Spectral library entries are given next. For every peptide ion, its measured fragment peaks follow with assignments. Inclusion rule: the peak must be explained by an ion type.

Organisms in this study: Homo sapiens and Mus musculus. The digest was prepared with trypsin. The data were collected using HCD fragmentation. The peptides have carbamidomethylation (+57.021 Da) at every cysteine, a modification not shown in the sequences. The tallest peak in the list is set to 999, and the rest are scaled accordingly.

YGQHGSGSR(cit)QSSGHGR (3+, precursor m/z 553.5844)
Masse 101.071, Int. 385 [Q immonium]
Masse 110.072, Int. 366 [H immonium]
Masse 136.076, Int. 431 [Y immonium]
Masse 158.092, Int. 53 [y1-NH3]
Masse 175.119, Int. 122 [y1]
Masse 185.104, Int. 86 [y3++]
Masse 195.088, Int. 101 [int(HG)]
Masse 213.615, Int. 40 [y4++]
Masse 232.141, Int. 230 [y2]
Masse 257.130, Int. 123 [y5++]
Masse 300.646, Int. 106 [y6++]
Masse 355.670, Int. 206 [y7-H2O++]
Masse 356.163, Int. 335 [y7-NH3++]
Masse 364.672, Int. 73 [y7++]
Masse 369.201, Int. 147 [y3]
Masse 426.224, Int. 360 [y4]
Masse 466.207, Int. 114 [b9++]
Masse 486.210, Int. 115 [b4]
Masse 513.254, Int. 532 [y5]
Masse 543.234, Int. 105 [b5]
Masse 547.907, Int. 122 [parent-NH3+++]
Masse 582.280, Int. 37 [y6-H2O]
Masse 600.286, Int. 999 [y6]
Masse 630.268, Int. 82 [b6]
Masse 647.292, Int. 80 [y13-NH3++]
Masse 655.798, Int. 36 [y13++]
Masse 687.287, Int. 90 [b7]
Masse 711.319, Int. 218 [y7-NH3]
Masse 728.343, Int. 388 [y7]
Masse 756.304, Int. 183 [b8-H2O]
Masse 774.322, Int. 201 [b8]
Masse 914.378, Int. 125 [b9-NH3]
Masse 931.411, Int. 64 [b9]
Probability correct: 0.90

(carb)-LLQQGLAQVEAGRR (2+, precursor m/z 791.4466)
Masse 101.071, Int. 128 [Q immonium]
Masse 112.088, Int. 96 [R-NH3 immonium]
Masse 129.103, Int. 169 [a1]
Masse 157.097, Int. 277 [b1]
Masse 175.119, Int. 388 [y1]
Masse 242.150, Int. 165 [int(LQ)]
Masse 257.125, Int. 90 [int(QQ)]
Masse 270.181, Int. 174 [b2]
Masse 299.171, Int. 41 [int(QGL)]
Masse 370.209, Int. 80 [int(LQQ)]
Masse 398.240, Int. 78 [b3]
Masse 427.232, Int. 40 [int(LQQG)]
Masse 442.254, Int. 74 [y4-NH3]
Masse 443.749, Int. 40 [y8++]
Masse 459.279, Int. 195 [y4]
Masse 526.299, Int. 41 [b4]
Masse 566.294, Int. 62 [b5-NH3]
Masse 571.294, Int. 97 [y5-NH3]
Masse 583.319, Int. 144 [b5]
Masse 592.832, Int. 66 [y11++]
Masse 648.345, Int. 86 [y12-NH3++]
Masse 656.858, Int. 93 [y12++]
Masse 670.366, Int. 83 [y6-NH3]
Masse 687.385, Int. 60 [y6]
Masse 713.399, Int. 209 [y13++]
Masse 782.440, Int. 70 [parent-H2O++]
Masse 782.933, Int. 999 [parent-NH3++]
Masse 798.424, Int. 103 [y7-NH3]
Masse 815.448, Int. 44 [y7]
Masse 869.457, Int. 160 [y8-NH3]
Masse 886.491, Int. 66 [y8]
Masse 982.542, Int. 60 [y9-NH3]
Masse 1039.565, Int. 210 [y10-NH3]
Masse 1056.592, Int. 125 [y10]
Masse 1167.632, Int. 147 [y11-NH3]
Masse 1184.640, Int. 73 [y11]
Masse 1295.679, Int. 64 [y12-NH3]
Masse 1407.768, Int. 63 [b13]
Masse 1408.766, Int. 69 [y13-NH3]
Masse 1425.776, Int. 78 [y13]
Probability correct: 0.85

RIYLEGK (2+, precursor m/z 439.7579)
Masse 101.108, Int. 26 [K immonium]
Masse 102.056, Int. 150 [E immonium]
Masse 112.087, Int. 54 [R-NH3 immonium]
Masse 129.103, Int. 999 [y1-H2O]
Masse 129.112, Int. 21 [a1]
Masse 130.087, Int. 495 [y1-NH3]
Masse 136.076, Int. 183 [Y immonium]
Masse 147.113, Int. 529 [y1]
Masse 186.124, Int. 209 [y2-H2O]
Masse 187.108, Int. 99 [y2-NH3]
Masse 204.135, Int. 720 [y2]
Masse 253.166, Int. 43 [b2-NH3]
Masse 270.193, Int. 47 [b2]
Masse 277.153, Int. 40 [int(IY)]
Masse 315.167, Int. 150 [y3-H2O]
Masse 333.177, Int. 56 [y3]
Masse 405.260, Int. 64 [a3]
Masse 416.229, Int. 42 [b3-NH3]
Masse 430.753, Int. 25 [parent-H2O++]
Masse 431.248, Int. 54 [parent-NH3++]
Masse 433.257, Int. 248 [b3]
Masse 518.346, Int. 244 [a4]
Masse 529.313, Int. 21 [b4-NH3]
Masse 546.340, Int. 352 [b4]
Masse 647.388, Int. 364 [a5]
Masse 658.354, Int. 46 [b5-NH3]
Masse 675.384, Int. 538 [b5]
Masse 704.407, Int. 105 [a6]
Masse 732.404, Int. 202 [b6]
Probability correct: 0.98